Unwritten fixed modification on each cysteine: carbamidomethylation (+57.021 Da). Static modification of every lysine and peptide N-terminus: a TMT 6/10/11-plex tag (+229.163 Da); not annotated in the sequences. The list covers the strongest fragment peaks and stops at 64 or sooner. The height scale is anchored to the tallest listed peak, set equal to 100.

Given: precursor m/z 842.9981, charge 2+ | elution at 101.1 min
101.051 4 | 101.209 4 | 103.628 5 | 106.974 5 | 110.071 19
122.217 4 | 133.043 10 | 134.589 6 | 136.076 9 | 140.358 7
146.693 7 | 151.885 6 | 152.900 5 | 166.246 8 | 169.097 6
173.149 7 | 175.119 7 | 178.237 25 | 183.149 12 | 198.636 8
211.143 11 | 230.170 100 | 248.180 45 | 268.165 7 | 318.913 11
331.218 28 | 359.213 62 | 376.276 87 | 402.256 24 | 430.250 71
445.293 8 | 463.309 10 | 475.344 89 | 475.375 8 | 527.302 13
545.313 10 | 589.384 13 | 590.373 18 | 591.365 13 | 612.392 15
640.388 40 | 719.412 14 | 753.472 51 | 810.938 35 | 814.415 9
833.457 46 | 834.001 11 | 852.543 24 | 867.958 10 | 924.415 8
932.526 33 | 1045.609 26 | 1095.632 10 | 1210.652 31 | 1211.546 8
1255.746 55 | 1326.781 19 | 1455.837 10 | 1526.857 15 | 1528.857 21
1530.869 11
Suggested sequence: EAPLLVNEDVK - confident
Chemical formula: C70[13C]8H131N15[15N]2O23
Precursor error: +0.2 ppm
Explained intensity: 69%
Bond coverage: 10 of 10
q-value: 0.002
Observed mass: 1683.982 Da
Marked peaks: tag ion at 230.170, y2 at 475.344, y1 at 376.276, b2 at 430.250, b1 at 359.213, y9 at 1255.746, b5 at 753.472, y5 at 833.457, b4 at 640.388, y6 at 932.526, b9 at 1210.652, a1 at 331.218, y7 at 1045.609, b6 at 852.543, a2 at 402.256, y10 at 1326.781, y3 at 590.373, a4 at 612.392, y4 at 719.412, b3 at 527.302, internal PL-CO at 183.149, internal PL at 211.143, precursor-H2O^2+ at 834.001, b8 at 1095.632, internal AP at 169.097

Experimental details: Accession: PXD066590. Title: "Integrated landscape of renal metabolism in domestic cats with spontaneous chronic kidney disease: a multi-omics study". Organism of origin: Felis catus. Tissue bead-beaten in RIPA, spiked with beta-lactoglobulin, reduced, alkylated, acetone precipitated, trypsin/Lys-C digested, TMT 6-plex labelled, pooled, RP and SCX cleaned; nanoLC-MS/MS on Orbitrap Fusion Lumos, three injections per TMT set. Sample details: material: kidney cortex. Digest: trypsin. For these measurements the instrument was Orbitrap Fusion Lumos.